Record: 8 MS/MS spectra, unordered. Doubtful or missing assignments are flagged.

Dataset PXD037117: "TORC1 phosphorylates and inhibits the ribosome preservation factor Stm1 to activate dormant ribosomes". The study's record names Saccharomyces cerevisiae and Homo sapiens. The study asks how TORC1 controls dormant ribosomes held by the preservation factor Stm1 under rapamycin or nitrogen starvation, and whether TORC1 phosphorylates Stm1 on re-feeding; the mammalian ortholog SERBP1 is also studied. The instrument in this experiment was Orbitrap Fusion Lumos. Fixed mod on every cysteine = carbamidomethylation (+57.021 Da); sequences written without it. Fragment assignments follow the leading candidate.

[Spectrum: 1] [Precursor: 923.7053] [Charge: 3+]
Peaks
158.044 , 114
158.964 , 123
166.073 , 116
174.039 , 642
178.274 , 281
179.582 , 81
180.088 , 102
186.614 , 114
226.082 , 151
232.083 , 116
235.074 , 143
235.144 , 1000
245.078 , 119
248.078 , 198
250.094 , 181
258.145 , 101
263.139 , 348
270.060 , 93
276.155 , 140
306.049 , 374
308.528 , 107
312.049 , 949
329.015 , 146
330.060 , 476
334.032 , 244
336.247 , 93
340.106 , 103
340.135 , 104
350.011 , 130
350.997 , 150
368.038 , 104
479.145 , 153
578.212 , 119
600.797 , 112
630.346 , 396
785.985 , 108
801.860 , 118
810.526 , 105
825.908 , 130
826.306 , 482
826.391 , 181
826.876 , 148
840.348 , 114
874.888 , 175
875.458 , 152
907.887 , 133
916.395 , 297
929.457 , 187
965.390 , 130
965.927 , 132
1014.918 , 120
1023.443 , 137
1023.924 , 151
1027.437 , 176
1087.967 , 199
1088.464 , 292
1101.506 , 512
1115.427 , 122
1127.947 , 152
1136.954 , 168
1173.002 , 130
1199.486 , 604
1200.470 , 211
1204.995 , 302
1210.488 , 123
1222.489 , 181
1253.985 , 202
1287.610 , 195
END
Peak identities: 276.155 y2 +EK, 630.346 y5 +PEK, 1027.437 y8 +TES[+79.9663], 1199.486 y10 +GD, 965.390 y17++, 1014.918 y18++ +V, 1136.954 y20++ +ED, 1253.985 y22++ +SM[+15.9949], 263.139 b2 +VY, 840.348 b7, 258.145 y2-H2O, 929.457 y8-H3PO4, 1101.506 y10-H3PO4, 600.797 y11-H3PO4++, 1287.610 y12-H3PO4, 801.860 y15-H3PO4++, 916.395 y17-H3PO4++, 965.927 y18-H3PO4++, 1023.443 y19-H3PO4++, 1087.967 y20-H3PO4++, 1127.947 y20-H2O++, 1204.995 y22-H3PO4++, 235.144 a2, 235.074 int(SM[+15.9949]), 245.078 int(ED), 479.145 int(SM[+15.9949]ED), 1088.464 y20-H3PO4++ iso1, 1200.470 y10 iso1
Plausible peptides:
1. VYSM[+15.9949]EDVNDADESVGDTES[+79.9663]PEKEK, probability 0.95
Molecular formula: C109H170N27O53PS | Mass error: +1.6 ppm

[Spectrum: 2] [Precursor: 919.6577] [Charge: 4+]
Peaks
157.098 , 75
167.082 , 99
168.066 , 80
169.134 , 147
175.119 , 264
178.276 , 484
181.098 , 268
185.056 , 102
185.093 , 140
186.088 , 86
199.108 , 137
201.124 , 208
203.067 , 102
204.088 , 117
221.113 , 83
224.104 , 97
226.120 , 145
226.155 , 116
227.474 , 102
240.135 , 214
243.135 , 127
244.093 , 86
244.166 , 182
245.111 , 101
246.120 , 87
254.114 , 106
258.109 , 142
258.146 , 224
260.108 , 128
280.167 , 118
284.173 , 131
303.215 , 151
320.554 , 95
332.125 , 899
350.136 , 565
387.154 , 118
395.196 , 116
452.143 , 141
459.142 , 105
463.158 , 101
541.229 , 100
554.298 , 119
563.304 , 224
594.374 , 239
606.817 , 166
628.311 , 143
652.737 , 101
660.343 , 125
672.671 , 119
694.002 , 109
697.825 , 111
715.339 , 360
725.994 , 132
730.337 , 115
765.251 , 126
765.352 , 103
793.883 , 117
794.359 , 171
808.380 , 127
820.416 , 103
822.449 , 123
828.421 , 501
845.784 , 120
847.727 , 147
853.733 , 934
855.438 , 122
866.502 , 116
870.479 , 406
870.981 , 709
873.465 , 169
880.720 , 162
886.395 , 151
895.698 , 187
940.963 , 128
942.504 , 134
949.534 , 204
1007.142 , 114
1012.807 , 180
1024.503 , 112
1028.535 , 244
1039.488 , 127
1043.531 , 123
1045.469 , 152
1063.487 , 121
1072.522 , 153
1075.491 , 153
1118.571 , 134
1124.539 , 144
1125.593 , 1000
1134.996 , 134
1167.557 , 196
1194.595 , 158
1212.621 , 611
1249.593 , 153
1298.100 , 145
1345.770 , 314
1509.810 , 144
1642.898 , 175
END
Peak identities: none made
Plausible peptides: unknown

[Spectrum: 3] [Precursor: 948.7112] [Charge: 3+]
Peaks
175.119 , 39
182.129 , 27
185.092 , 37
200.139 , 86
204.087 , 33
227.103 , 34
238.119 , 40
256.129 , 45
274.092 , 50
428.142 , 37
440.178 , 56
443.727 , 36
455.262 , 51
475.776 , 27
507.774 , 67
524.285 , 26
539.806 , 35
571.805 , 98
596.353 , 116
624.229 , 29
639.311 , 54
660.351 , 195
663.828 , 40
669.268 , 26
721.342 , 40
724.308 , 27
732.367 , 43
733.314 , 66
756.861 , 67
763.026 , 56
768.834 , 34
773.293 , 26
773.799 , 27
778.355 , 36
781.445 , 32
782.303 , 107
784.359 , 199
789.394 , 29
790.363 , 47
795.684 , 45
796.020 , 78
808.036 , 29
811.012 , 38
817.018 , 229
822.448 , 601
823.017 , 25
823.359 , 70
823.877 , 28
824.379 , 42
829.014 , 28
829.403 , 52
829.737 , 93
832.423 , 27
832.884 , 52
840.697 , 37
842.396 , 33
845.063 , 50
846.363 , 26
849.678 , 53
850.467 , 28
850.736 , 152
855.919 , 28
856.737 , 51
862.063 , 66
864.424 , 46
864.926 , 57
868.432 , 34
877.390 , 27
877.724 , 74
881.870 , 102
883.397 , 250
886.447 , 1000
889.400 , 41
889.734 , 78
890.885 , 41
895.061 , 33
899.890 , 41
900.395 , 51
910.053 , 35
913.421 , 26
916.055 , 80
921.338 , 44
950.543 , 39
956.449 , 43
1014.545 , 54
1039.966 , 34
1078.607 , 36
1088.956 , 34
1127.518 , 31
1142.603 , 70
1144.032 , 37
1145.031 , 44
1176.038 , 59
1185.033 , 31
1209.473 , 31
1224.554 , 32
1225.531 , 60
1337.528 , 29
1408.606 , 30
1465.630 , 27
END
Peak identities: 175.119 y1 +R, 660.351 y6, 789.394 y7 +E, 886.447 y8 +P, 443.727 y8++, 1014.545 y9 +K, 507.774 y9++, 1142.603 y11 +GA, 571.805 y11++, 913.421 y17++, 200.139 b2 +KA, 455.262 b5 +PSA, 596.353 y6-CH4SO, 822.448 y8-CH4SO, 868.432 y8-H2O, 950.543 y9-CH4SO, 475.776 y9-CH4SO++, 1078.607 y11-CH4SO, 539.806 y11-CH4SO++, 663.828 y13-H3PO4++, 721.342 y14-H3PO4++, 756.861 y15-H3PO4++, 864.424 y17-H3PO4++, 182.129 b2-H2O, 524.285 b6-H3PO4, 639.311 b7-H3PO4, 921.338 b9-H3PO4, 916.055 precursor-H3PO4+++, 238.119 int(APS-H2O), 256.129 int(APS), 864.926 y17-H3PO4++ iso1
Plausible peptides:
1. KAPSAS[+79.9663]DS[+79.9663]DSKADS[+79.9663]DGAKPEPVAM[+15.9949]AR, probability 0.85
2. KAPS[+79.9663]ASDS[+79.9663]DSKADS[+79.9663]DGAKPEPVAM[+15.9949]AR, probability 0.10
Same sequence; the site is what is uncertain.
Molecular formula: C105H177N32O52P3S | Mass error: -0.2 ppm

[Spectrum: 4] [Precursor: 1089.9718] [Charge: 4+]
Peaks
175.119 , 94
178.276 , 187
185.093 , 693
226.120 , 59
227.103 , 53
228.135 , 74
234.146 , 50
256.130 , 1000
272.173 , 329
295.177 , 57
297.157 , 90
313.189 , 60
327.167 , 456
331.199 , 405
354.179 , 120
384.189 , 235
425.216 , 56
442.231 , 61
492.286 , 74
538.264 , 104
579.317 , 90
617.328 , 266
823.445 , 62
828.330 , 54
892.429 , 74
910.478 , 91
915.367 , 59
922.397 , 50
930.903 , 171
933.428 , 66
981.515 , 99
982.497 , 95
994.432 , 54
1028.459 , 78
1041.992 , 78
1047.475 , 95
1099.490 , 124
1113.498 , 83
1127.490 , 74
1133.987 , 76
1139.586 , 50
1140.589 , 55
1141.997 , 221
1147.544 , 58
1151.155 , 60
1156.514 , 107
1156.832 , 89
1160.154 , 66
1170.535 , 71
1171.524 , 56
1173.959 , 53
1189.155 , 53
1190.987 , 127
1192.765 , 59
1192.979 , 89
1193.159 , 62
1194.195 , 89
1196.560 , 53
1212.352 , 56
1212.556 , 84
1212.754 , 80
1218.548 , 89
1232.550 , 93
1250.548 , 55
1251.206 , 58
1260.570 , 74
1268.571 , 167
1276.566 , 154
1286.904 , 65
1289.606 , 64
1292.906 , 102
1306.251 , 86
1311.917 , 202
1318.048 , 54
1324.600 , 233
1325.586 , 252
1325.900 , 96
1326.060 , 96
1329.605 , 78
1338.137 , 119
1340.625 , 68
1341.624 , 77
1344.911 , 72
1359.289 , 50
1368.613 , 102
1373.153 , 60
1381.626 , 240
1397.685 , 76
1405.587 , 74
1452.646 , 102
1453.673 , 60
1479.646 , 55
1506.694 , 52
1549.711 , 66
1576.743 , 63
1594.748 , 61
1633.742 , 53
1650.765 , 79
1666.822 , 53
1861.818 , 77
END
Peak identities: none made
Plausible peptides: no reliable match

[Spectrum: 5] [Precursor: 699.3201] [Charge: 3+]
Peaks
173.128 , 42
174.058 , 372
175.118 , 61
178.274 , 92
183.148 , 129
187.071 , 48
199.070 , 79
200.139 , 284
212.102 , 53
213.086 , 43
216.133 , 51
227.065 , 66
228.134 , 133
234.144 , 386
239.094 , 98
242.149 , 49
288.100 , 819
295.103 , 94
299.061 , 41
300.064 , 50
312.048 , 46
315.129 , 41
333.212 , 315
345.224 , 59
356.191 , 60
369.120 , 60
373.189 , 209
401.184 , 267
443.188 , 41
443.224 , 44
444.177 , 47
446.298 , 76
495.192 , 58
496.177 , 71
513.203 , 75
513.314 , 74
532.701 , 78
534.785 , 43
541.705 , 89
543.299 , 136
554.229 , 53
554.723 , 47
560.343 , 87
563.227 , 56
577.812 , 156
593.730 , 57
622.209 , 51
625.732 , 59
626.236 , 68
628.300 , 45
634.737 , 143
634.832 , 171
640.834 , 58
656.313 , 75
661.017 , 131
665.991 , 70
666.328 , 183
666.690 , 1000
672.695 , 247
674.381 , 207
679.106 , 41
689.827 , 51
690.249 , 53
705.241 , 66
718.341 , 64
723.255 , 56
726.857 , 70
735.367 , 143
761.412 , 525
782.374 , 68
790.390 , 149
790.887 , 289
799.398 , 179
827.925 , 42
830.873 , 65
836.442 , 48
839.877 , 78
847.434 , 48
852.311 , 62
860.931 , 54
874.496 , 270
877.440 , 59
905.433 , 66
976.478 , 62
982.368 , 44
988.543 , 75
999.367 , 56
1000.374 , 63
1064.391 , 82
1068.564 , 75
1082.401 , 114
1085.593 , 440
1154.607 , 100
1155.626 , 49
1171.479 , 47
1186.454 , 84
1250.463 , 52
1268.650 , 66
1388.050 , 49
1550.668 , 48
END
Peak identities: 234.144 y2 +SK, 333.212 y3 +V, 446.298 y4 +I, 560.343 y5 +N, 674.381 y6 +N, 761.412 y7 +S, 874.496 y8 +L, 988.543 y9 +N, 1085.593 y10 +P, 543.299 y10++, 174.058 b1 +[+42.0106]-M, 288.100 b2 +N, 401.184 b3 +I, 216.133 y2-H2O, 1068.564 y10-NH3, 534.785 y10-NH3++, 1154.607 y11-H3PO4, 577.812 y11-H3PO4++, 1268.650 y12-H3PO4, 634.832 y12-H3PO4++, 1550.668 y14-NH3, 735.367 y14-H3PO4++, 799.398 y15-H3PO4++, 839.877 y15-NH3++, 373.189 a3, 200.139 int(NI-CO), 212.102 int(PN), 228.134 int(NI), 242.149 int(IQ), 356.191 int(NIQ), 443.224 int(NIQS), 444.177 int(QSNN), 1155.626 y11-H3PO4 iso1
Plausible peptides:
1. [+42.0106]-MNIQSNNS[+79.9663]PNLSNNIVSK, probability 0.98
Molecular formula: C82H139N26O34PS | Mass error: -1.0 ppm

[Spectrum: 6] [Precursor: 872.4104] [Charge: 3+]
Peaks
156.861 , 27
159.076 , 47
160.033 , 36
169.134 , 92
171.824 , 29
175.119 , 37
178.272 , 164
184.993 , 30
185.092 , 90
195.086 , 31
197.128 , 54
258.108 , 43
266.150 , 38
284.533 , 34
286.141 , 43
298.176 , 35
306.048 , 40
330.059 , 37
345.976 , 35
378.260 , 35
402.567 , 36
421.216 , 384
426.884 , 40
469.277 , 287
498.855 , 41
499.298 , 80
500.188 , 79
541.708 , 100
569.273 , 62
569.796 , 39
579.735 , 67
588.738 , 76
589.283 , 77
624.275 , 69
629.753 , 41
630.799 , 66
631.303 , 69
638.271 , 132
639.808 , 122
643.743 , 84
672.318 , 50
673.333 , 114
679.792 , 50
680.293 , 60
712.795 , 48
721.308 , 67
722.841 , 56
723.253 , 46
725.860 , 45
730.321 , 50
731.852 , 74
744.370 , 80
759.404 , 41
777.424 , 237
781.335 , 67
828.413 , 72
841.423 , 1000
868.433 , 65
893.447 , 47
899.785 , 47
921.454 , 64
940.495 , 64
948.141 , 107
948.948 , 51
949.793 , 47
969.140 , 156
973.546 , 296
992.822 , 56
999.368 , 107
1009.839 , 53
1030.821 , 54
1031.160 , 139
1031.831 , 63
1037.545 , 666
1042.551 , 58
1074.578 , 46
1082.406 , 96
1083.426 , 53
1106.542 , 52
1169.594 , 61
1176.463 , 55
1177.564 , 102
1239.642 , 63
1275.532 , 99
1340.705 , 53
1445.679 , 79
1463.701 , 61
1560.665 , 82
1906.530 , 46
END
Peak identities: 469.277 y4, 673.333 y6 +GM[+15.9949], 744.370 y7 +A, 841.423 y8 +P, 421.216 y8++, 940.495 y9 +V, 1037.545 y10 +P, 569.796 y11++ +T, 1239.642 y12 +T, 1176.463 b10, 588.738 b10++, 1275.532 b11 +V, 638.271 b11++, 777.424 y8-CH4SO, 973.546 y10-CH4SO, 579.735 b10-H2O++, 1177.564 b11-H3PO4, 589.283 b11-H3PO4++, 629.753 b11-NH3++, 639.808 b12-H3PO4++, 679.792 b12-H2O++, 730.321 b13-H2O++, 1560.665 b14-H2O, 781.335 b14-NH3++, 169.134 int(PV-CO), 197.128 int(PV), 298.176 int(TPV), 569.273 int(PVPAGM[+15.9949]), 680.293 b12-H2O++ iso1
Plausible peptides:
1. NS[+79.9663]ISQHDLSNVTTTPVPAGM[+15.9949]PPQK, probability 0.40
2. NSIS[+79.9663]QHDLSNVTTTPVPAGM[+15.9949]PPQK, probability 0.30
3. NSISQHDLS[+79.9663]NVTTTPVPAGM[+15.9949]PPQK, probability 0.15
Same sequence; the site is what is uncertain.

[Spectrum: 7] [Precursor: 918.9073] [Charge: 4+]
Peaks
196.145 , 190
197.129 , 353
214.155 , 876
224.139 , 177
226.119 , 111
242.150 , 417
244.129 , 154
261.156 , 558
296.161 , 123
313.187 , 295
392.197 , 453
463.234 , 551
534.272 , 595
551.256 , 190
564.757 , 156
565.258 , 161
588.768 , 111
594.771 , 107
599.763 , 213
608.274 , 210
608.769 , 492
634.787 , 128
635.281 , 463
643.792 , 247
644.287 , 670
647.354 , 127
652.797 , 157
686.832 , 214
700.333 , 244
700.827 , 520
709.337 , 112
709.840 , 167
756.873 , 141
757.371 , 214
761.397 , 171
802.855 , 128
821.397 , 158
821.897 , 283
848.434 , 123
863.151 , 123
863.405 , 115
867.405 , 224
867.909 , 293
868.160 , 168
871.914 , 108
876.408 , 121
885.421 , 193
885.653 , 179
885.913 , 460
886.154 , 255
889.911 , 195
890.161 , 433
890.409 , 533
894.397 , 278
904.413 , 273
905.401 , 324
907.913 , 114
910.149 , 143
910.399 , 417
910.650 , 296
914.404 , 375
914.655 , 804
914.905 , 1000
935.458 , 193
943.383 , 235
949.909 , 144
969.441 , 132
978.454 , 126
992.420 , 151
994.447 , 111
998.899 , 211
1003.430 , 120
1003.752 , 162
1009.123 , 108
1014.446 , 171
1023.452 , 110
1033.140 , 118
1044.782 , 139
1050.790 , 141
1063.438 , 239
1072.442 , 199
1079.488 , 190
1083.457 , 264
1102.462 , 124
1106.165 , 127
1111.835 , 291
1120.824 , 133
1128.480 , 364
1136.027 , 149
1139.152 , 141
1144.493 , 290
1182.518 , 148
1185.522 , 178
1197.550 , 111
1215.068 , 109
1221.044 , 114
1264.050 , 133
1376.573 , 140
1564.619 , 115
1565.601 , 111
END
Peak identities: 261.156 y2 +NK, 392.197 y3 +M, 463.234 y4 +A, 534.272 y5 +A, 647.354 y6 +I, 761.397 y7 +N, 848.434 y8 +S, 935.458 y9 +S, 1102.462 y10 +S[+79.9663], 1564.619 y14, 943.383 y17++ +PSH, 1128.480 y20++ +LEQ, 1264.050 y23++ +SAI, 1044.782 y28+++, 1120.824 y30+++ +LD, 1144.493 y31+++ +A, 242.150 b2 +QL, 313.187 b3 +A, 652.797 b12++, 709.337 b13++ +I, 244.129 y2-NH3, 998.899 y18-NH3++, 1079.488 y20-H3PO4++, 1136.027 y21-H3PO4++, 1215.068 y23-H3PO4++, 224.139 b2-H2O, 296.161 b3-NH3, 904.413 b8-H2O, 905.401 b8-NH3, 564.757 b10-H2O++, 608.274 b11-H2O++, 608.769 b11-NH3++, 643.792 b12-H2O++, 644.287 b12-NH3++, 700.333 b13-H2O++, 700.827 b13-NH3++, 756.873 b14-H2O++, 757.371 b14-NH3++, 821.397 b15-H2O++, 821.897 b15-NH3++, 885.421 b16-H2O++, 885.913 b16-NH3++, 1197.550 b22-NH3++, 214.155 a2, 914.404 precursor-H2O++++, 914.655 precursor-NH3++++, 226.119 int(QP), 565.258 b10-H2O++ iso1, 709.840 b13++ iso1, 914.905 precursor-NH3++++ iso1, 1565.601 y14 iso1
Plausible peptides:
1. QLALDEHDSHSAILEQPSHSTNCS[+79.9663]SSNIAAMNK, probability 0.30
2. QLALDEHDSHS[+79.9663]AILEQPSHSTNCSSSNIAAMNK, probability 0.20
3. QLALDEHDSHSAILEQPSHS[+79.9663]TNCSSSNIAAMNK, probability 0.15
4. QLALDEHDS[+79.9663]HSAILEQPSHSTNCSSSNIAAMNK, probability 0.10
Same sequence; the site is what is uncertain.

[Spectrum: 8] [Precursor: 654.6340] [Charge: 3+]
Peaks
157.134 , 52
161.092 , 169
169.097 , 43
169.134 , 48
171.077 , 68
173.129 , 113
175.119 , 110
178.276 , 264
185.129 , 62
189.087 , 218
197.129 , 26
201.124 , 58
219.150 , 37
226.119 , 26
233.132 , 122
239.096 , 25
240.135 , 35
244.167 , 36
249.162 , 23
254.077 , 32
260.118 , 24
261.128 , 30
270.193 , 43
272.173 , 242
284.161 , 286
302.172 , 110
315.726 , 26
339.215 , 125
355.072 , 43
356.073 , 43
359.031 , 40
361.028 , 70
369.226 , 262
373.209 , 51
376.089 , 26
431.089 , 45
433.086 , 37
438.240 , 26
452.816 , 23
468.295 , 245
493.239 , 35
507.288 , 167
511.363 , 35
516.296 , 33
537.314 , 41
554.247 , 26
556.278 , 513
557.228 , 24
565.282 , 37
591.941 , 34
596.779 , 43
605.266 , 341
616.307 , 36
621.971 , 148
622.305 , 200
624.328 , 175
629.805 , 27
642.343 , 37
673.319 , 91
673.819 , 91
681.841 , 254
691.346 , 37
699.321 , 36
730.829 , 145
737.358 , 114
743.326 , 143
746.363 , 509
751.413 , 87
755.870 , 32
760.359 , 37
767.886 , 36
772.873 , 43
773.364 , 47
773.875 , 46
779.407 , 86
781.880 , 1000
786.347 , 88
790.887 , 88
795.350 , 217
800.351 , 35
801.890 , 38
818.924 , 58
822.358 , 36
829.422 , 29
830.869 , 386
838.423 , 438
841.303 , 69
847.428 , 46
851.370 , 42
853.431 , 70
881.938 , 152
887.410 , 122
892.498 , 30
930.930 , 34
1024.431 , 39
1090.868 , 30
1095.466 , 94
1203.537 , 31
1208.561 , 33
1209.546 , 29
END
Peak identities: 175.119 y1 +R, 272.173 y2 +P, 468.295 y4 +PV, 493.239 y8++, 629.805 y10++ +CL, 673.319 y11++ +S, 730.829 y12++ +D, 795.350 y13++ +E, 830.869 y14++ +A, 554.247 y14+++, 887.410 y15++ +L, 591.941 y15+++, 930.930 y16++ +S, 189.087 b2 +TS, 302.172 b3 +L, 373.209 b4 +A, 537.314 y5-H3PO4, 624.328 y11-H3PO4++, 681.841 y12-H3PO4++, 746.363 y13-H3PO4++, 786.347 y13-H2O++, 781.880 y14-H3PO4++, 822.358 y14-NH3++, 838.423 y15-H3PO4++, 881.938 y16-H3PO4++, 171.077 b2-H2O, 284.161 b3-H2O, 161.092 a2, 157.134 int(LA-CO), 169.134 int(PV-CO), 173.129 int(SL-CO), 185.129 int(LA), 197.129 int(PV), 201.124 int(SL), 673.819 y11++ iso1
Plausible peptides:
1. TSLAEDSCLGRHS[+79.9663]PVPR, probability 0.98
Molecular formula: C77H129N26O30PS | Mass error: -1.2 ppm